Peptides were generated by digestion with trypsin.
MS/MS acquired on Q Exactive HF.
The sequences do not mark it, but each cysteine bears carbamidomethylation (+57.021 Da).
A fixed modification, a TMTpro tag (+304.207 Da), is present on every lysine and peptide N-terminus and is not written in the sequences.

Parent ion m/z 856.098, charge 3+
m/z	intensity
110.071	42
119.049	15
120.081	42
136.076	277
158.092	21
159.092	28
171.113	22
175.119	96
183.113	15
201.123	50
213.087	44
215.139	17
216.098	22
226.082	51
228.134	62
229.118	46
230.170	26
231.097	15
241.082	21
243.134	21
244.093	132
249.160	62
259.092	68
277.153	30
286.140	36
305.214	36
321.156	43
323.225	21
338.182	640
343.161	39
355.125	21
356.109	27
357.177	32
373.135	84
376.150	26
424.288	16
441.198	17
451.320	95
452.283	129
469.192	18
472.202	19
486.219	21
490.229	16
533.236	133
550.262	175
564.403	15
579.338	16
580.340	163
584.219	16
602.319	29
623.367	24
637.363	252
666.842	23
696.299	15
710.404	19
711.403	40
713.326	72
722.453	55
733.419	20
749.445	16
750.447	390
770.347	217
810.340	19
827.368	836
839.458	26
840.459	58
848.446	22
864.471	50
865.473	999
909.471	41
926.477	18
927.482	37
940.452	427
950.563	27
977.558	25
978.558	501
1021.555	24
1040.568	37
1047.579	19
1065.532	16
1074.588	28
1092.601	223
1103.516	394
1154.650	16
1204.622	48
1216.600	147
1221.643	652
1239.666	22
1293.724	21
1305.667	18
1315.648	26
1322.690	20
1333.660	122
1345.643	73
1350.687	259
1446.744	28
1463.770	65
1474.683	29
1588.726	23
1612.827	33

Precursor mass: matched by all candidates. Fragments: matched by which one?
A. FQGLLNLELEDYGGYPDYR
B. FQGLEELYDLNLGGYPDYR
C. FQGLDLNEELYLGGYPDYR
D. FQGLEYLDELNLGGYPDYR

Final answer: C, FQGLDLNEELYLGGYPDYR.

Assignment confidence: 99%
Fragment assignments:
  120.081 imm. F
  136.076 imm. Y
  158.092 y1-17
  171.113 internal GL
  175.119 y1
  201.123 internal LD-28
  213.087 internal PD
  215.139 internal EL-28
  216.098 internal NE-28
  226.082 internal NE-18
  228.134 internal LN
  229.118 internal LD
  231.097 internal EE-28
  241.082 internal EE-18
  243.134 internal EL
  244.093 internal NE
  249.160 internal LY-28
  259.092 internal EE
  277.153 internal LY
  286.140 internal GLD
  305.214 whole tag
  321.156 y2-17
  338.182 y2
  343.161 internal DLN
  355.125 internal NEE-18
  357.177 internal LNE
  373.135 internal NEE
  376.150 internal YPD
  424.288 a1
  452.283 b1
  472.202 internal DLNE
  486.219 internal LNEE
  533.236 y4-17
  550.262 y4
  580.340 b2
  637.363 b3
  696.299 y5-17
  713.326 y5
  722.453 a4
  733.419 b4-17
  750.447 b4
  770.347 y6
  810.340 y7-17
  827.368 y7
  848.446 b5-17
  865.473 b5
  940.452 y8
  950.563 a6
  978.558 b6
  1074.588 b7-18
  1092.601 b7
  1103.516 y9
  1204.622 b8-17
  1216.600 y10
  1221.643 b8
  1322.690 a9
  1333.660 b9-17
  1345.643 y11
  1350.687 b9
  1446.744 b10-17
  1463.770 b10
  1474.683 y12
  1588.726 y13
Likely co-fragmented peptide: YIEESIGESANLLGAMEK [z=3] - y1 451.320, b3 710.404, y3 711.403, y5 839.458, b5 926.477